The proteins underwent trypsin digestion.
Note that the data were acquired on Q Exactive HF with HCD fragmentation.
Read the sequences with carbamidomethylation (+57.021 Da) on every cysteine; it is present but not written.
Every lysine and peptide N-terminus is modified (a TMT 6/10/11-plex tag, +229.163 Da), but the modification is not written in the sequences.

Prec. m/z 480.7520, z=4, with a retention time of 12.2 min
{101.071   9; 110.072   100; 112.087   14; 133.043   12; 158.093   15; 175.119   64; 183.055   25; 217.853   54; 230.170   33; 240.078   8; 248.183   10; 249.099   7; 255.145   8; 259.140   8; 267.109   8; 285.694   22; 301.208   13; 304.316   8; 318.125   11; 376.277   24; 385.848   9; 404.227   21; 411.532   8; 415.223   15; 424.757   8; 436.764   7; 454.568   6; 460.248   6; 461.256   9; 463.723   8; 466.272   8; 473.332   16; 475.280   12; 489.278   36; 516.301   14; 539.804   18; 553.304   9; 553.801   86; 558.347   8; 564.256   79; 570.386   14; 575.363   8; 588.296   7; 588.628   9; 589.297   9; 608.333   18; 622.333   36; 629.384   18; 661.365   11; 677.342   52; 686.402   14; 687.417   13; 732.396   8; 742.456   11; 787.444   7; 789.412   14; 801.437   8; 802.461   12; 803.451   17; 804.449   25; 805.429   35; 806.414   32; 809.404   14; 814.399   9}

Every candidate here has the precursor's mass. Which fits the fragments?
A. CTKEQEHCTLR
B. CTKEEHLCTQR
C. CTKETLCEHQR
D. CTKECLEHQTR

B = CTKEEHLCTQR. Matched b and y ions: 4 for A, 11 for B, 5 for C and 4 for D.

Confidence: 99%
Marked peaks:
imm(Q): 101.071
imm(H): 110.072
imm(R-NH3): 112.087
imm(C(cam)): 133.043
y1-NH3: 158.093
y1: 175.119
tag ion: 230.170
internal EH-H2O: 249.099
internal EH: 267.109
y3: 404.227
b6 3+: 415.223
b3 2+: 424.757
b4 2+: 489.278
b5 2+: 553.801
y4: 564.256
b6 2+: 622.333
y5: 677.342
b9 2+: 809.404
y6: 814.399